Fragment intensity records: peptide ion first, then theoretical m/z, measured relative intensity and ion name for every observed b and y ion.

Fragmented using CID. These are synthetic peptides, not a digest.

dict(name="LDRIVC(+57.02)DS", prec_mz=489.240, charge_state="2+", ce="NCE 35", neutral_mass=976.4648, mz=[221.0768, 229.1183, 249.6554, 299.1896, 375.1842, 379.2049, 381.1075, 385.2194, 432.6976, 436.7184, 480.1759, 498.3035, 593.2599, 597.3719, 749.3610, 757.4025, 864.3880, 872.4294], rel=[11, 3, 1, 1, 2, 11, 45, 7, 5, 100, 96, 9, 4, 79, 7, 31, 3, 8], annotation=["y2", "b2", "b4^2+", "b5^2+", "y6^2+", "b6^2+", "y3", "b3", "y7^2+", "b7^2+", "y4", "b4", "y5", "b5", "y6", "b6", "y7", "b7"])

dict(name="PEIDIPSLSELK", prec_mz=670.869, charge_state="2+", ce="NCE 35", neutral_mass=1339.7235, mz=[227.1026, 260.1969, 340.1867, 387.2238, 389.2395, 443.7658, 455.2137, 476.2715, 557.8214, 568.2977, 589.3555, 622.3427, 665.3505, 676.3876, 752.3825, 773.4404, 865.4666, 886.5244, 952.4986, 1001.5513, 1081.5411, 1114.6354, 1194.6252, 1243.6780], rel=[14, 2, 11, 1, 1, 1, 28, 3, 1, 35, 1, 1, 1, 1, 1, 100, 1, 18, 1, 29, 3, 38, 2, 3], annotation=["b2", "y2", "b3", "y7^2+", "y3", "y8^2+", "b4", "y4", "y10^2+", "b5", "y5", "y11^2+", "b6", "y6", "b7", "y7", "b8", "y8", "b9", "y9", "b10", "y10", "b11", "y11"])

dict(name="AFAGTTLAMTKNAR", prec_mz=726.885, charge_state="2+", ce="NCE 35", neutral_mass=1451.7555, mz=[219.1128, 246.1561, 290.1499, 347.1714, 360.1990, 396.2133, 448.2191, 452.7553, 488.2939, 503.2791, 547.2892, 549.2667, 553.8030, 582.3137, 589.3416, 604.3106, 617.8323, 662.3508, 691.3665, 720.3821, 733.3879, 791.4193, 864.4284, 904.5033, 965.4761, 1005.5510, 1093.5710, 1106.5986, 1163.6201, 1207.6140, 1234.6572, 1278.6511, 1381.7256], rel=[3, 10, 4, 6, 16, 2, 4, 2, 22, 13, 4, 5, 9, 66, 36, 6, 79, 9, 28, 54, 2, 100, 3, 48, 4, 44, 4, 8, 22, 11, 10, 5, 1], annotation=["b2", "y2", "b3", "b4", "y3", "y7^2+", "b5", "y8^2+", "y4", "y9^2+", "b11^2+", "b6", "y10^2+", "y11^2+", "y5", "b12^2+", "y12^2+", "b7", "y13^2+", "y6", "b8", "y7", "b9", "y8", "b10", "y9", "b11", "y10", "y11", "b12", "y12", "b13", "y13"])

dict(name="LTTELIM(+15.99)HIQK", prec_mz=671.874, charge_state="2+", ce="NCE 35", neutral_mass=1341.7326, mz=[215.1390, 275.1714, 316.1867, 388.2554, 393.2206, 445.2293, 449.7626, 478.2495, 514.2839, 525.3143, 558.3134, 564.8077, 598.8208, 615.3315, 785.4338, 818.4328, 898.5179, 955.4918, 1027.5604, 1068.5758, 1128.6082, 1196.6344, 1229.6559], rel=[6, 27, 5, 40, 3, 21, 9, 2, 12, 63, 33, 100, 9, 59, 98, 11, 56, 21, 28, 62, 30, 55, 1], annotation=["b2", "y2", "b3", "y3", "y6^2+", "b4", "y7^2+", "b8^2+", "y8^2+", "y4", "b5", "y9^2+", "b10^2+", "y10^2+", "y6", "b7", "y7", "b8", "y8", "b9", "y9", "b10", "y10"])

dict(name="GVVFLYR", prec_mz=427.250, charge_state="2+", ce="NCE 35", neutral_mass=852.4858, mz=[157.0972, 175.1190, 256.1656, 299.6710, 338.1823, 349.2052, 398.7394, 403.2340, 451.2664, 516.3181, 598.3348, 679.3813, 697.4032, 796.4716], rel=[21, 3, 37, 1, 22, 88, 3, 12, 29, 16, 100, 3, 59, 1], annotation=["b2", "y1", "b3", "y4^2+", "y2", "y5^2+", "y6^2+", "b4", "y3", "b5", "y4", "b6", "y5", "y6"])

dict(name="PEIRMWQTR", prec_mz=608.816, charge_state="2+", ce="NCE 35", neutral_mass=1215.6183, mz=[175.1190, 227.1026, 276.1666, 314.1678, 340.1867, 361.1761, 404.2252, 407.2074, 439.2267, 471.2367, 495.7687, 496.2878, 521.7606, 560.2900, 590.3045, 627.3283, 721.3450, 813.4076, 941.4662, 990.5302, 1042.5139, 1119.5728], rel=[1, 3, 2, 1, 1, 1, 2, 1, 1, 1, 100, 100, 2, 4, 24, 2, 7, 2, 4, 1, 4, 1], annotation=["y1", "b2", "y2", "b5^2+", "b3", "y5^2+", "y3", "b6^2+", "y6^2+", "b7^2+", "y7^2+", "b4", "b8^2+", "y8^2+", "y4", "b5", "y5", "b6", "b7", "y7", "b8", "y8"])

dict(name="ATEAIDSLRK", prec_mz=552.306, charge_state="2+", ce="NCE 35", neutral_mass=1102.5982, mz=[173.0921, 302.1347, 303.2139, 309.6821, 366.2242, 373.1718, 401.7427, 416.2980, 466.2640, 479.2536, 486.2558, 503.3300, 516.7878, 601.2828, 618.3569, 688.3148, 731.4410, 801.3989, 802.4781, 931.5208, 957.5000], rel=[28, 12, 7, 3, 2, 34, 13, 12, 33, 4, 16, 83, 31, 22, 100, 1, 60, 3, 51, 23, 31], annotation=["b2", "b3", "y2", "y5^2+", "y6^2+", "b4", "y7^2+", "y3", "y8^2+", "b9^2+", "b5", "y4", "y9^2+", "b6", "y5", "b7", "y6", "b8", "y7", "y8", "b9"])

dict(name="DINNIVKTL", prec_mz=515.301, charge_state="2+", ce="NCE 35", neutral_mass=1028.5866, mz=[229.1183, 233.1496, 343.1612, 344.2236, 361.2445, 399.2294, 401.2451, 449.7533, 457.2041, 457.7871, 460.3130, 570.2882, 573.3970, 669.3566, 687.4399, 797.4516, 801.4828, 898.4993], rel=[14, 54, 11, 2, 84, 5, 13, 43, 14, 4, 100, 92, 11, 92, 12, 44, 39, 47], annotation=["b2", "y2", "b3", "y6^2+", "y3", "b7^2+", "y7^2+", "b8^2+", "b4", "y8^2+", "y4", "b5", "y5", "b6", "y6", "b7", "y7", "b8"])

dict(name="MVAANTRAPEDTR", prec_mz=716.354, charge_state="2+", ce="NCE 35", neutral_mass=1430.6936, mz=[231.1162, 276.1666, 302.1533, 373.1904, 391.1936, 408.2133, 422.7172, 456.7396, 473.2411, 487.2333, 520.2361, 521.2609, 530.2625, 565.7811, 588.2810, 601.2996, 617.2889, 629.2982, 688.3260, 744.3821, 815.4193, 844.4272, 912.4720, 945.4749, 1041.5146, 1059.5178, 1130.5549, 1156.5415, 1257.5892], rel=[1, 55, 1, 1, 2, 1, 1, 1, 1, 1, 1, 1, 1, 1, 1, 1, 4, 1, 5, 3, 3, 1, 1, 1, 5, 1, 1, 100, 1], annotation=["b2", "y2", "b3", "b4", "y3", "b8^2+", "y7^2+", "b9^2+", "y8^2+", "b5", "y4", "b10^2+", "y9^2+", "y10^2+", "b6", "y11^2+", "y5", "b12^2+", "y6", "b7", "b8", "y7", "b9", "y8", "b10", "y9", "y10", "b11", "b12"])